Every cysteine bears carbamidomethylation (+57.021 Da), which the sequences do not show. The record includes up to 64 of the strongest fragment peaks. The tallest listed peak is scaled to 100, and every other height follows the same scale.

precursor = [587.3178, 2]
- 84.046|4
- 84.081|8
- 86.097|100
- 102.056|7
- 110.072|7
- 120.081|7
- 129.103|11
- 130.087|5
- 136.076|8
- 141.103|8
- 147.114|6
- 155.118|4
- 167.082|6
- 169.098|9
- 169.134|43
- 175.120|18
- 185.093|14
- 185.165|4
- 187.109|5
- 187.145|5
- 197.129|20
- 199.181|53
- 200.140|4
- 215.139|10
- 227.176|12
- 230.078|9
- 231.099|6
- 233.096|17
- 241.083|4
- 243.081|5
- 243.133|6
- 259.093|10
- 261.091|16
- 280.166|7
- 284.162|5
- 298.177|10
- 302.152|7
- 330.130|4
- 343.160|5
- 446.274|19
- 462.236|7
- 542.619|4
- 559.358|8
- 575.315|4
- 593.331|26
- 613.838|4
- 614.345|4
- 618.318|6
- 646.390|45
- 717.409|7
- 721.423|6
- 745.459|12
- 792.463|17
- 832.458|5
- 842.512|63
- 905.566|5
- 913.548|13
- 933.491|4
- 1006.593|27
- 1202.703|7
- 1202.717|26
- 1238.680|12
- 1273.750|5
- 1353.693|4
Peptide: EMAPVSIGITR - 0.99
Mods: none | Precursor error: -1.1 ppm | Protein: Beta-mannosidase B (SMACR_01576, A0A8S8ZWR7) | Protein's organism: Sordaria macrospora | Observed mass: 1172.621 Da
Peaks accounted for:
- 84.046|4 (imm E-H2O)
- 84.081|8 (?)
- 86.097|100 (imm L/I)
- 102.056|7 (a1)
- 110.072|7 (?)
- 120.081|7 (?)
- 129.103|11 (?)
- 130.087|5 (?)
- 136.076|8 (?)
- 141.103|8 (?)
- 147.114|6 (?)
- 155.118|4 (?)
- 167.082|6 (?)
- 169.098|9 (?)
- 169.134|43 (?)
- 175.120|18 (y1)
- 185.093|14 (?)
- 185.165|4 (?)
- 187.109|5 (?)
- 187.145|5 (?)
- 197.129|20 (?)
- 199.181|53 (?)
- 200.140|4 (?)
- 215.139|10 (?)
- 227.176|12 (?)
- 230.078|9 (?)
- 231.099|6 (?)
- 233.096|17 (a2)
- 241.083|4 (?)
- 243.081|5 (b2-H2O)
- 243.133|6 (?)
- 259.093|10 (?)
- 261.091|16 (b2)
- 280.166|7 (?)
- 284.162|5 (internal PVS)
- 298.177|10 (?)
- 302.152|7 (?)
- 330.130|4 (?)
- 343.160|5 (?)
- 446.274|19 (y4)
- 462.236|7 (?)
- 542.619|4 (?)
- 559.358|8 (y5)
- 575.315|4 (?)
- 593.331|26 (?)
- 613.838|4 (?)
- 614.345|4 (?)
- 618.318|6 (?)
- 646.390|45 (y6)
- 717.409|7 (?)
- 721.423|6 (?)
- 745.459|12 (y7)
- 792.463|17 (?)
- 832.458|5 (?)
- 842.512|63 (y8)
- 905.566|5 (?)
- 913.548|13 (y9)
- 933.491|4 (?)
- 1006.593|27 (?)
- 1202.703|7 (?)
- 1202.717|26 (?)
- 1238.680|12 (?)
- 1273.750|5 (?)
- 1353.693|4 (?)

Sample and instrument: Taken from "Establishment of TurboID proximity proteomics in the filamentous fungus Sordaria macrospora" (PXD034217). Organism(s): Sordaria macrospora. Recorded for this sample: material: mycelium; medium: Sordaria Westergaard's medium with 50 nM biotin and 40 mg/L arginine; time: 4 days growth; treatment: biotin boost 10 µM, 30 min; extract: biotin affinity purification (Strep-Tactin). Protein digestion was performed with trypsin. The spectra were recorded on Q Exactive HF. Multiply charged fragments may be listed at their singly charged m/z, since the data were charge-deconvoluted.